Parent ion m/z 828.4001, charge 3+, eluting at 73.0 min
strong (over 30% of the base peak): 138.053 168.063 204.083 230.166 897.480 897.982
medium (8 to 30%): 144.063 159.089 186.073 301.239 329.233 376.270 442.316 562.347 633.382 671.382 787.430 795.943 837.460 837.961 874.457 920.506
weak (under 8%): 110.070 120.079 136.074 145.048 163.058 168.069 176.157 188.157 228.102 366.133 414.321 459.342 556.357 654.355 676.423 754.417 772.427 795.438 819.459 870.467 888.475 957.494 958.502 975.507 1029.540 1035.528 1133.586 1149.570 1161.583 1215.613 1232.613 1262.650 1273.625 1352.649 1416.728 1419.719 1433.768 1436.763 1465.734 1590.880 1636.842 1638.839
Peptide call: [+229.1629]-VINDTWAWK[+229.1629] plus an N-glycan near 892 Da; its composition is open
Confidence: fairly high, 90%
Not ruled out: none found
Observed mass: 2482.178 Da
Fragment ions:
  376.27 y1
  562.35 y2
  633.38 y3
  819.46 y4
  920.51 y5
  1035.53 y6
  1149.57 y7
  1262.65 y8
  329.23 b1
  442.32 b2
  556.36 b3
  671.38 b4
  772.43 b5
  958.50 b6
  1029.54 b7
  1215.61 b8
  654.36 b4-NH3
  754.42 b5-H2O
  301.24 a1
  414.32 a2
  138.05 oxonium HexNAc fragment
  144.06 oxonium HexNAc fragment
  168.06 oxonium HexNAc-2H2O
  186.07 oxonium HexNAc-H2O
  204.08 oxonium HexNAc
  366.13 oxonium HexHexNAc
  795.94 Y0(2+)
  897.48 Y1(2+)
  1590.88 Y0
  159.09 immonium W
  230.17 tag ion
  897.98 Y1(2+) isotope

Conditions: The sample derives from Mus musculus. The proteins underwent trypsin digestion. Spectra were acquired by HCD fragmentation; the instrument was Orbitrap Exploris 240.